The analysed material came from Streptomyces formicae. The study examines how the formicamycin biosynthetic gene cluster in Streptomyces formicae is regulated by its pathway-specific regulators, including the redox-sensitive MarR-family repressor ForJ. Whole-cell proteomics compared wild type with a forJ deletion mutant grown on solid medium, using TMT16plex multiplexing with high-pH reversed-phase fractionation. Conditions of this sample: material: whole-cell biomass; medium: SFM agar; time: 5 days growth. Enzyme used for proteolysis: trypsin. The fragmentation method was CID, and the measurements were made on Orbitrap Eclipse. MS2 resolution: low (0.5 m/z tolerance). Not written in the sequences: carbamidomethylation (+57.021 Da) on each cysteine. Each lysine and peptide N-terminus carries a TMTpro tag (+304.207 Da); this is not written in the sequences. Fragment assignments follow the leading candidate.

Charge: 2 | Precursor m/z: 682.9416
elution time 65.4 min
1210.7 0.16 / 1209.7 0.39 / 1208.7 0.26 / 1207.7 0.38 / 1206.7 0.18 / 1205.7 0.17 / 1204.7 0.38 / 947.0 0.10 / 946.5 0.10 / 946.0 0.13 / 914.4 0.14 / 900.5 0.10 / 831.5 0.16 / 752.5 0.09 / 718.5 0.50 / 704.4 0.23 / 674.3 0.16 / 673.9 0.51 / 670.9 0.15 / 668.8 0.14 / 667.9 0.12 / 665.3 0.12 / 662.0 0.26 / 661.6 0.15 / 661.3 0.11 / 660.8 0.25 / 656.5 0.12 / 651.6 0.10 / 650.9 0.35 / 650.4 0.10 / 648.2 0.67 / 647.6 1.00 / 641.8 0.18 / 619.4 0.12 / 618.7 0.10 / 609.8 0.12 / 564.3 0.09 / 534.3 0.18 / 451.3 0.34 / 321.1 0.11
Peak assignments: y1 at 451.3, y2 at 564.3, y4 at 718.5, y5 at 831.5, b3 at 534.3, b4 at 647.6, b5 at 704.4, precursor-H2O++ at 673.9
Rank 1: GTALGPLK (very strong)
PTMs: only the fixed ones
Elemental formula: C50[13C]14H111N11[15N]4O16
Monoisotopic mass: 1363.8684 Da
Precursor error: +0.2 ppm
Backbone bonds with an ion: 5 of 7
Protein match: DNA 3'-5' helicase (KY5_6030c, A0A291QHL9)
Species: Streptomyces formicae
Observed mass: 1363.869 Da
Order not shown by the fragments: G1-A3